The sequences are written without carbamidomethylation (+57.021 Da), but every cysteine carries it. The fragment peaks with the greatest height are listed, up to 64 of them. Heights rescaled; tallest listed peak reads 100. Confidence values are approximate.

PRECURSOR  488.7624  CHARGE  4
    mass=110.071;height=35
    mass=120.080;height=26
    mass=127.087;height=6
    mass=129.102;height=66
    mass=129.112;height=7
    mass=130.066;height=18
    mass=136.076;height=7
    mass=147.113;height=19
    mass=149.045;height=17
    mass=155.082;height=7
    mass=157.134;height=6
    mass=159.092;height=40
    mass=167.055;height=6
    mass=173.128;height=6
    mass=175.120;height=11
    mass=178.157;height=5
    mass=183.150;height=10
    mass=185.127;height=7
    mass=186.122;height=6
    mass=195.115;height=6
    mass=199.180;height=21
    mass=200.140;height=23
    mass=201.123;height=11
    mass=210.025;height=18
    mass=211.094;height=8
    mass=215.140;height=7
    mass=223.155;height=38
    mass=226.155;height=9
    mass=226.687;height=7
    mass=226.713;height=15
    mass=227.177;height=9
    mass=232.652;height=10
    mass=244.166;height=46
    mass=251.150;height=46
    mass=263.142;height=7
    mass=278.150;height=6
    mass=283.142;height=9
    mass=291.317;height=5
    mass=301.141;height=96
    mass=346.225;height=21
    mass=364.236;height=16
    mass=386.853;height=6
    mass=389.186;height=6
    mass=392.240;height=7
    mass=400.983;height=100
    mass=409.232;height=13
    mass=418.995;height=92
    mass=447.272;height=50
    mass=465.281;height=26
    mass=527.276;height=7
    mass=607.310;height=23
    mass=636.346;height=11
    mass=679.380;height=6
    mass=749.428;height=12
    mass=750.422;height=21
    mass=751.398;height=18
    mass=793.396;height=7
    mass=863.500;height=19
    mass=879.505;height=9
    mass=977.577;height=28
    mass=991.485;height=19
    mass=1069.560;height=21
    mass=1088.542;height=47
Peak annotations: 110.071 imm. H | 120.080 imm. F | 129.102 y1-H2O | 147.113 y1 | 159.092 imm. W | 223.155 a2 | 226.155 y2-H2O | 244.166 y2 | 251.150 b2 | 346.225 b3-H2O | 364.236 b3 | 447.272 b4-H2O | 465.281 b4 | 607.310 y5 | 679.380 b6 | 793.396 y6 | 991.485 y8 | 1088.542 y9
Hits:
1. HIITVDGKPPTWSEFPK, probability 99%
Modifications: none
Calculated mass: 1951.0203 Da
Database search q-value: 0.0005

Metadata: Sample species: Homo sapiens. The sample: material: cell lysate immunoprecipitate; genotype: USP20-Flag overexpression; treatment: anti-Flag (USP20-Flag) pull-down. Digestion of the proteins employed trypsin. The instrument was Orbitrap Exploris 480. Charge deconvolution was applied to those fragments whose charge was readable.